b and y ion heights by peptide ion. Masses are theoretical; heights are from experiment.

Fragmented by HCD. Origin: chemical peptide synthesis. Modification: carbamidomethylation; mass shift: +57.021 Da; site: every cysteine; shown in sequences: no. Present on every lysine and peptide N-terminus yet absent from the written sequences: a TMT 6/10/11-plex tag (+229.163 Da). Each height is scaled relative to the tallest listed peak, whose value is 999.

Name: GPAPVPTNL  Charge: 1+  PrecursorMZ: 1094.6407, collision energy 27
287.192 30 b1
384.244 10 b2
444.245 150 y4
455.282 310 b3
552.334 40 b4
640.366 110 y6
651.403 999 b5
808.456 100 y8
849.503 60 b7
963.546 100 b8

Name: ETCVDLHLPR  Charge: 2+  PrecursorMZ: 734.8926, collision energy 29
175.119 70 y1
272.172 200 y2
359.213 190 b1
385.256 80 y3
460.260 70 b2
522.315 70 y4
542.768 250 b7++
599.310 170 b8++
620.291 70 b3
635.399 999 y5
719.360 40 b4
750.426 40 y6
834.386 929 b5
947.471 150 b6
1009.525 50 y8
1084.529 110 b7
1110.572 110 y9
1197.614 90 b8

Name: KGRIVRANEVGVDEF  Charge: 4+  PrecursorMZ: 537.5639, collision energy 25
166.086 320 y1
295.129 10 y2
528.003 20 b10+++
547.010 40 b11+++
580.033 210 b12+++
618.376 609 b13+++
661.390 999 b14+++

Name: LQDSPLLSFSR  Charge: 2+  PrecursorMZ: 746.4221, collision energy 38
175.119 400 y1
262.151 90 y2
343.254 509 b1
409.219 70 y3
471.313 230 b2
496.251 130 y4
586.340 999 b3
609.336 70 y5
673.372 380 b4
722.420 40 y6
770.425 40 b5
819.472 200 y7
883.509 330 b6
906.504 819 y8
996.593 110 b7
1021.531 110 y9
1083.625 70 b8
1149.590 160 y10
1230.693 20 b9
1317.725 90 b10

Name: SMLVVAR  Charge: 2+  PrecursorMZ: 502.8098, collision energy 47
175.119 969 y1
246.156 120 y2
317.202 390 b1
345.224 90 y3
444.293 70 y4
448.243 899 b2
557.377 50 y5
561.327 999 b3
660.395 320 b4
688.417 40 y6
759.464 30 b5

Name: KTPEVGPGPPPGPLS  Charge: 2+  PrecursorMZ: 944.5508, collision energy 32
316.187 60 y3
373.208 10 y4
470.261 120 y5
567.314 579 y6
584.361 40 b7++
587.428 120 b1
612.871 999 b8++
661.398 500 b9++
664.366 360 y7
688.476 140 b2
709.924 90 b10++
721.388 30 y8
786.961 120 b12++
818.441 50 y9
875.462 40 y10
892.030 40 b14++
914.571 90 b4
1013.640 110 b5
1070.661 180 b6
1167.714 10 b7
1224.735 210 b8
1321.788 30 b9

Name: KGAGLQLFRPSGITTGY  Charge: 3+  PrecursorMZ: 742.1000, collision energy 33
182.081 999 y1
239.103 955 y2
294.218 119 b1++
322.728 89 b2++
340.150 388 y3
358.247 209 b3++
386.758 328 b4++
441.198 164 y4
443.300 462 b5++
507.329 969 b6++
563.871 492 b7++
587.428 75 b1
637.405 164 b8++
715.456 552 b9++
772.508 89 b4
795.388 134 y8
807.498 60 b11++
836.009 298 b12++
885.592 89 b5
892.551 835 b13++
943.075 939 b14++
951.489 104 y9
993.599 388 b15++
1022.109 358 b16++
1098.558 239 y10
1211.642 194 y11
1339.700 134 y12
1637.865 45 y16

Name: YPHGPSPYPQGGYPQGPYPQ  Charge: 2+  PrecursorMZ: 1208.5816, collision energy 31
147.076 100 y1
244.129 999 y2
393.234 190 b1
407.193 50 y3
504.245 70 y4
561.267 160 y5
627.345 170 b3
677.343 40 b10++
684.367 130 b4
689.325 20 y6
705.854 30 b11++
734.365 130 b12++
786.378 519 y7
815.896 390 b13++
868.451 130 b6
928.452 190 b15++
949.441 30 y8
956.963 150 b16++
1005.489 20 b17++
1087.021 130 b18++
1128.568 300 b8
1288.596 50 y12
1353.679 80 b10
1410.700 40 b11
1467.722 100 b12
1630.785 230 b13

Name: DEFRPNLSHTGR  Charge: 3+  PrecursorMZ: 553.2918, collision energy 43
175.119 689 y1
232.140 190 y2
279.143 110 y5++
333.188 210 y3
345.197 709 b1
389.208 320 b4++
441.233 90 y8++
470.247 330 y4
474.240 999 b2
494.756 110 b6++
519.284 70 y9++
551.298 100 b7++
557.279 549 y5
592.818 430 y10++
594.814 490 b8++
621.308 360 b3
657.339 440 y11++
663.344 200 b9++
670.363 240 y6
742.378 220 b11++
784.406 160 y7
881.459 869 y8

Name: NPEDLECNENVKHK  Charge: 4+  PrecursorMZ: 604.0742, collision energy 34
257.171 90 y2++
290.869 20 y3+++
323.892 20 y4+++
344.213 430 b1
361.906 60 y5+++
376.276 190 y1
404.920 40 y6+++
435.800 360 y3++
442.935 70 y7+++
485.334 180 y4++
496.278 170 y8+++
513.335 210 y2
539.292 70 y9+++
542.356 420 y5++
570.308 150 b3
576.987 50 y10+++
606.877 340 y6++
663.898 490 y7++
680.007 20 b13+++
685.335 999 b4
690.695 40 y13+++
743.914 569 y8++
798.419 350 b5
808.435 220 y9++
864.977 20 y10++
922.490 30 y11++
927.462 270 b6
950.977 20 b12++
1087.493 20 b7

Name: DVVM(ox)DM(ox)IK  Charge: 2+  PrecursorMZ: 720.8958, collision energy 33
345.197 999 b1
376.276 739 y1
444.266 839 b2
489.360 240 y2
543.334 769 b3
636.395 420 y3
690.369 100 b4
751.422 110 y4
805.396 360 b5
898.458 60 y5
952.432 30 b6
997.526 30 y6
1065.516 40 b7
1096.594 30 y7

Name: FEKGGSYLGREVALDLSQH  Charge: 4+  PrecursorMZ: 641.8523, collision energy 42
156.077 999 y1
284.135 10 y2
371.167 30 y3
377.239 50 b1
432.273 20 b3++
460.784 10 b4++
489.295 20 b5++
506.281 50 b2
518.633 40 b10+++
532.811 80 b6++
561.647 20 b11+++
594.670 20 b12+++
614.342 120 b7++
618.349 70 b13+++
656.044 40 b14+++
670.884 50 b8++
694.386 370 b15+++
699.395 40 b9++
732.081 20 b16+++
761.091 10 b17+++
891.501 20 b12++
927.020 50 b13++
983.562 20 b14++
1041.075 70 b15++

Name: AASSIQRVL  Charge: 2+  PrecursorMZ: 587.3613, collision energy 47
132.102 40 y1
231.170 100 y2
301.207 270 b1
372.244 200 b2
387.271 70 y3
459.276 350 b3
472.280 90 b7++
515.330 60 y4
546.308 999 b4
628.414 30 y5
659.393 260 b5
715.446 40 y6
787.451 130 b6
802.478 40 y7
873.515 70 y8

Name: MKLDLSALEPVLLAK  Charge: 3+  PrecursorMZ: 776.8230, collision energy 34
337.244 10 y4++
359.738 20 b2++
361.211 10 b1
376.276 250 y1
416.280 20 b3++
435.305 290 y6++
447.313 539 y2
473.793 599 b4++
499.826 20 y7++
530.335 90 b5++
560.397 400 y3
573.852 220 b6++
609.370 539 b7++
665.912 480 b8++
673.481 260 y4
730.433 999 b9++
772.549 50 y5
778.960 120 b10++
828.494 130 b11++
869.602 360 y6
885.036 60 b12++
941.578 20 b13++
946.580 20 b4
998.645 50 y7
1111.729 10 y8
1217.733 10 b7